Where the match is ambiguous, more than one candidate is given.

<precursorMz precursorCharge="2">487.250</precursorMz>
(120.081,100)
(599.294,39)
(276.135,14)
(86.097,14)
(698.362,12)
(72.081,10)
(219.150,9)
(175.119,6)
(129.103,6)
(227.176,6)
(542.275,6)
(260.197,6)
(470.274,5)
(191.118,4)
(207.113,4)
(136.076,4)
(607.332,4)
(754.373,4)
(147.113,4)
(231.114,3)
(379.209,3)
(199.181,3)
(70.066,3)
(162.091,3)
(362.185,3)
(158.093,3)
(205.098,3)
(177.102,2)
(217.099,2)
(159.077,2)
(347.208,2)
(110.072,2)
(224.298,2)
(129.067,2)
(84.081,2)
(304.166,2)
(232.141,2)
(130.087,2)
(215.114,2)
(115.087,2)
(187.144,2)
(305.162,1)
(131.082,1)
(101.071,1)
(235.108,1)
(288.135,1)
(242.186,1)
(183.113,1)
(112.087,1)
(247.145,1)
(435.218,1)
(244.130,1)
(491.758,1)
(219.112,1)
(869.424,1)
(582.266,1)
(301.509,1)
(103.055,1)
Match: AGFVGYFGR (near certain, 99%)
Mods: none
Calculated mass: 972.4818 Da
Bonds covered: 7 of 8
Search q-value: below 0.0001
Protein match: Putative cytochrome P450 (cyp0831, Q70AR7)
Precursor neutral mass: 972.485 Da
Order not fixed by the main ion series: A1-G2
Fragment matches:
imm V: 72.08
a2: 101.07
imm R-NH3: 112.09
imm F: 120.08
b2: 129.07
imm Y: 136.08
y1-NH3: 158.09
y1: 175.12
internal GF-CO: 177.10
internal GF: 205.10
y2-NH3: 215.11
internal FV-CO: 219.15
y2: 232.14
internal FV: 247.15
b3: 276.14
internal GFV: 304.17
y3-NH3: 362.19
y3: 379.21
y4: 542.28
y5-NH3: 582.27
y5: 599.29
y6: 698.36

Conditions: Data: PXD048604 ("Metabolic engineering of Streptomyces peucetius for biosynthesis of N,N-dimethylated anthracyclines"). The sample was obtained from Streptomyces peucetius subsp. caesius. Cleaved with trypsin. Fragmentation: HCD; instrument: Q Exactive HF.